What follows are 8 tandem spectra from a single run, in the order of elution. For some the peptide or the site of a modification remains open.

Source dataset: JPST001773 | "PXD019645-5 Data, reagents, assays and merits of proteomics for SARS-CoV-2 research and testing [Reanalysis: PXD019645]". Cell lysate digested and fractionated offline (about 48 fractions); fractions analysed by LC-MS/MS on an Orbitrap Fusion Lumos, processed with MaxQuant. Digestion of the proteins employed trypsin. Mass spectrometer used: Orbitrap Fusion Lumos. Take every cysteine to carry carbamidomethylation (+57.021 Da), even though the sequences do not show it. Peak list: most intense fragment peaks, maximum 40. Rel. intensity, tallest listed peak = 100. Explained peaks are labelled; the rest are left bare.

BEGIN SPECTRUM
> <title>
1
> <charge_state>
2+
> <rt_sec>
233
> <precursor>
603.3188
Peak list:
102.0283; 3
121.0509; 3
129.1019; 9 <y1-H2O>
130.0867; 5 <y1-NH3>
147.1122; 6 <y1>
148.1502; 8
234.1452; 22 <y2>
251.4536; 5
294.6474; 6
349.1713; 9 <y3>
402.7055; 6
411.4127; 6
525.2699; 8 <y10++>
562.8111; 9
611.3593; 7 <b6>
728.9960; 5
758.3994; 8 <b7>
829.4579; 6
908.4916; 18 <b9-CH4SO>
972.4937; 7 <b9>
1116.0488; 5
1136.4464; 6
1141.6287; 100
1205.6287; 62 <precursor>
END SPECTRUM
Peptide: RGLAVNM(+15.99)VDSK
Confidence: 0.99
Molecular formula: C49H88N16O17S | Bond coverage: 6 of 10 | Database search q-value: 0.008 | Observed mass: 1204.623 Da

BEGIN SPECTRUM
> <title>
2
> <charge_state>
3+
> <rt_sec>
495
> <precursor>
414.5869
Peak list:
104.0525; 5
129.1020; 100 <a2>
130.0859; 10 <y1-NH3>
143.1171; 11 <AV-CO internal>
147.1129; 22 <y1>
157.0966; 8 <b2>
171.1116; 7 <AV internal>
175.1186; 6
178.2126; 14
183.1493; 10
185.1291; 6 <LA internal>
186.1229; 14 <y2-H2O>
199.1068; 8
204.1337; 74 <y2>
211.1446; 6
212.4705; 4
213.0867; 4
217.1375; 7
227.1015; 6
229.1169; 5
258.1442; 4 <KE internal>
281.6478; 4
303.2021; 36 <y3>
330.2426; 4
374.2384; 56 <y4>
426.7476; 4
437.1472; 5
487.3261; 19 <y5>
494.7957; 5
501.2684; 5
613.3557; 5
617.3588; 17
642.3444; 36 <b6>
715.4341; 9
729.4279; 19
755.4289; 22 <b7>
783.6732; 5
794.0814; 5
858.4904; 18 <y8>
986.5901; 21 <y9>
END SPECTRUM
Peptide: VGVKEELLAVGK
Confidence: 0.99
Molecular formula: C56H100N14O17 | Bond coverage: 9 of 11 | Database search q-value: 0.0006 | Observed mass: 1240.739 Da

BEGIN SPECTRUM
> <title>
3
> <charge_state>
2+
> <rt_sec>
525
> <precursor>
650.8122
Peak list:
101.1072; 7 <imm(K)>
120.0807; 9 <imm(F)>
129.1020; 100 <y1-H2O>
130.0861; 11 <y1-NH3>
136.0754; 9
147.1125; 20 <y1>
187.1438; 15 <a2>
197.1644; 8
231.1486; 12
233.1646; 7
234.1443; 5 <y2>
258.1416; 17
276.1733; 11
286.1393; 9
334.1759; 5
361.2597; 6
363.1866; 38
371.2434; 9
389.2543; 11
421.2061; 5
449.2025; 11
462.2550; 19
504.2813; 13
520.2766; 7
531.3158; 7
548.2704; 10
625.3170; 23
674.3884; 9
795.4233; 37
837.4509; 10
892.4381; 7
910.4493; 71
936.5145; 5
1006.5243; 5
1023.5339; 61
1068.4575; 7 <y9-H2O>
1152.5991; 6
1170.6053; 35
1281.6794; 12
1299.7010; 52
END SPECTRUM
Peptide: TIQNNFFDSSK
Confidence: 0.60
Runners-up: something unlisted [0.40]
Observed mass: 1299.610 Da

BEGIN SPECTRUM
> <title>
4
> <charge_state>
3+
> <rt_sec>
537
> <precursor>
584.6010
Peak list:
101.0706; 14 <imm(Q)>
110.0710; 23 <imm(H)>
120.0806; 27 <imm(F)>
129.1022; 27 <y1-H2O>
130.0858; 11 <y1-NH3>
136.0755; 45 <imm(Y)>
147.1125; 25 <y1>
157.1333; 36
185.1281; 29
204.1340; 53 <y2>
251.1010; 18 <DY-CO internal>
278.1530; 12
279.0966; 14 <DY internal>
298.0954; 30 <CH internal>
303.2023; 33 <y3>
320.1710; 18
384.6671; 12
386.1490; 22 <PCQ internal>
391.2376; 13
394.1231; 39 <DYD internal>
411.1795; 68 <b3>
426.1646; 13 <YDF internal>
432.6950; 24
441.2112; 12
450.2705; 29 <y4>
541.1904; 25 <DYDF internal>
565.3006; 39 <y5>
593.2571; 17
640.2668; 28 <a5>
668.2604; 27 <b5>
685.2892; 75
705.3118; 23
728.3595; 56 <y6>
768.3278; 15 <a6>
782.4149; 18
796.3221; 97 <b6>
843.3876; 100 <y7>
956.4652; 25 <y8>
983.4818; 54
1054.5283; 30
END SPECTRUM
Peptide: LCHPCQIDYDFVGK
Confidence: 0.99
Molecular formula: C77H114N20O23S2 | Bond coverage: 10 of 13 | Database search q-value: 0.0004 | Observed mass: 1750.781 Da

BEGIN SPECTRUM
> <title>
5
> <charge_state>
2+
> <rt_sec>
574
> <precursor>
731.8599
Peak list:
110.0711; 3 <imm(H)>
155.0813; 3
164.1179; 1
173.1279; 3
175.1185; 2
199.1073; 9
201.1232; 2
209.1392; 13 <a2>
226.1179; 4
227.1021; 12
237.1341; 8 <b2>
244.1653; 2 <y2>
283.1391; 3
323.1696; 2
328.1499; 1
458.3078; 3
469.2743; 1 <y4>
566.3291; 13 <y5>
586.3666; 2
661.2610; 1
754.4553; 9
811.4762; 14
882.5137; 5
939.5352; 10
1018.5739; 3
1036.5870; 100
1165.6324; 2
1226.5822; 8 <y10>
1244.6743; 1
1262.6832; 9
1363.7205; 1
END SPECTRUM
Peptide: HVPDDFWPPQPK
Confidence: 0.90
Molecular formula: C70H95N17O18 | Bond coverage: 4 of 11 | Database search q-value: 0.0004 | Observed mass: 1461.705 Da

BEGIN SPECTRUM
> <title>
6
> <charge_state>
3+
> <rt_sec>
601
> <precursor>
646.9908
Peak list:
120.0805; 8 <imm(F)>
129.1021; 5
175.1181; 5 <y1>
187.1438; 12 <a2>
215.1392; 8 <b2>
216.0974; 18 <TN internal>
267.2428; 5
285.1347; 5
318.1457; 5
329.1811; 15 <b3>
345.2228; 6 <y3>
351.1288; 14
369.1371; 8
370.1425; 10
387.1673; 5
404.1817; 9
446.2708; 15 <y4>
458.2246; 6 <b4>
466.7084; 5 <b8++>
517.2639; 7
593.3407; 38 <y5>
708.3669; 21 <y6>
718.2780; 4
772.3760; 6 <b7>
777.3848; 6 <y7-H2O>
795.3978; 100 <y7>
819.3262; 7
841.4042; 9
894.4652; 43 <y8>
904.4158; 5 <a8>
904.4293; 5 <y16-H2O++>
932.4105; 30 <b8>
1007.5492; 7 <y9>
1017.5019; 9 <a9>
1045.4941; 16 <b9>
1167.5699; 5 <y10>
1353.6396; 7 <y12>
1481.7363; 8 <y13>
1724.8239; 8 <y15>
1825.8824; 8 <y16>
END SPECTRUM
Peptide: ITNEKGECIVSDFTIGR
Confidence: 0.99
Molecular formula: C82H135N23O29S | Bond coverage: 14 of 16 | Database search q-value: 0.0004 | Observed mass: 1937.951 Da

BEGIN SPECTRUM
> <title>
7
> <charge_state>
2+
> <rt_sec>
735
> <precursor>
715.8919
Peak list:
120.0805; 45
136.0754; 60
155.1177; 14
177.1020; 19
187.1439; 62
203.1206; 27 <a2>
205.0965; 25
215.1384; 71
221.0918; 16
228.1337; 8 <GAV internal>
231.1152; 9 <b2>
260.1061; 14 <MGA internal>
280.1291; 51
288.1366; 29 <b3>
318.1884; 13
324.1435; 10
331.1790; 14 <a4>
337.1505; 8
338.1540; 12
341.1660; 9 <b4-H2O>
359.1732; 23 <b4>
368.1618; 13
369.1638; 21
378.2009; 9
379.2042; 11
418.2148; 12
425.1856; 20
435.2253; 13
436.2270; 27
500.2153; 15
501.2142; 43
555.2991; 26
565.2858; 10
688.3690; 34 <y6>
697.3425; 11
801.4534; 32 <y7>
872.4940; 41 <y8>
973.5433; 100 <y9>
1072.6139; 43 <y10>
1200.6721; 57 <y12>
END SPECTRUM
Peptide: VMGAVTALSQALNR
Confidence: 0.99
Molecular formula: C60H107N19O19S | Bond coverage: 7 of 13 | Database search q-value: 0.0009 | Observed mass: 1429.769 Da

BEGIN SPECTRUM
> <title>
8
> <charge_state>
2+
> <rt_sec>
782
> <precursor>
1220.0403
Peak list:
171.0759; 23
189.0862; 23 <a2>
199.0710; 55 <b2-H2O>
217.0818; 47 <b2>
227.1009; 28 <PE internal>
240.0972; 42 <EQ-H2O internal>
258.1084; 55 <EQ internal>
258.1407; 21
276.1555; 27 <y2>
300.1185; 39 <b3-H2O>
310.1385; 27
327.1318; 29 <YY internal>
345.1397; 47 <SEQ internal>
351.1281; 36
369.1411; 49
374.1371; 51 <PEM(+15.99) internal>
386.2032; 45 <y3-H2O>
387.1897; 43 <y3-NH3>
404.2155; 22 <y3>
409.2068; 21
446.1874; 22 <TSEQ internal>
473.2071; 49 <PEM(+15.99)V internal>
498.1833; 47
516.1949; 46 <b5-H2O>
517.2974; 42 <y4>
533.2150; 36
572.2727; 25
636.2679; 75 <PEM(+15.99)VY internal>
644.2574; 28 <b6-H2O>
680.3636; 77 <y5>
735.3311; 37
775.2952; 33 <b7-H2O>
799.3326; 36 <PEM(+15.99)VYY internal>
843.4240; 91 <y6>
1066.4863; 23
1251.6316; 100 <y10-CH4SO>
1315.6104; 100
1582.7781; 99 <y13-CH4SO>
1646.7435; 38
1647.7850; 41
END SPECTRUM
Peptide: ESTSEQMPSFPEM(+15.99)VYYIQEK
Confidence: 0.90
Molecular formula: C107H159N23O38S2 | Bond coverage: 6 of 19 | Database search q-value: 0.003 | Observed mass: 2438.066 Da